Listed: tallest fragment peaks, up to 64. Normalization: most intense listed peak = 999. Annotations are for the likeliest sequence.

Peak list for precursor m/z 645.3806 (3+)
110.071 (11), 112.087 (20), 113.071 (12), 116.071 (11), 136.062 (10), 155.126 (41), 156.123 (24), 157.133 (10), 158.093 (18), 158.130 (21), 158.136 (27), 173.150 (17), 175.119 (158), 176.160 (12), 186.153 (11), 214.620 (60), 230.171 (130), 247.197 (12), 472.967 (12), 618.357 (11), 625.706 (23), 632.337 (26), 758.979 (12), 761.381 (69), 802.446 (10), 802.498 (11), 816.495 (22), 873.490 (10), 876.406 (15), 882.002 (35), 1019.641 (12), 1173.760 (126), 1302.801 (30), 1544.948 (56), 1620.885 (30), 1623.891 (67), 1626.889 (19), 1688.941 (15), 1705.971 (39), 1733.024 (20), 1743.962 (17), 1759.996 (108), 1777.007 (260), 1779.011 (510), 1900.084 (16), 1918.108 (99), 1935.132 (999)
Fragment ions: 112.087 -> immonium R-NH3, 158.093 -> y1-NH3, 175.119 -> y1, 230.171 -> intact tag, 632.337 -> y5, 761.381 -> y6, 876.406 -> y7, 1173.760 -> b4, 1302.801 -> b5
Putative IDs: {"(tmt)-NK(tmt)K(tmt)DELQSER": 0.90}
Mods: a TMT 6/10/11-plex tag on the N-terminus, a TMT 6/10/11-plex tag on K2 and a TMT 6/10/11-plex tag on K3
Formula: C74[13C]12H147N20[15N]3O26
Calculated mass: 1933.1201 Da
Precursor mass error: -0.1 ppm
Backbone bonds with an ion: 4 of 9
Protein match: Structural maintenance of chromosomes protein 3 (SMC3, Q9UQE7)
Location: 460-469
Protein's organism: Homo sapiens
Residues the ladder does not order: N1-K3, L6-E9

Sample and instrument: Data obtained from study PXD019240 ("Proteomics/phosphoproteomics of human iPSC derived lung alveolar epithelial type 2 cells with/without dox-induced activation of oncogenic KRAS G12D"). The sample material stems from Homo sapiens. Recorded for this sample: strain: iPSC line with NKX2-1 GFP and SFTPC tdTomato reporters; material: iPSC-derived alveolar epithelial type 2 cells; genotype: doxycycline-inducible KRAS G12D in AAVS1; extract: whole proteome; tmt mix: doxycycline vs vehicle. Digest: trypsin. Instrument used: Q Exactive HF-X. Multiply charged fragments may be listed at their singly charged m/z, since the data were charge-deconvoluted.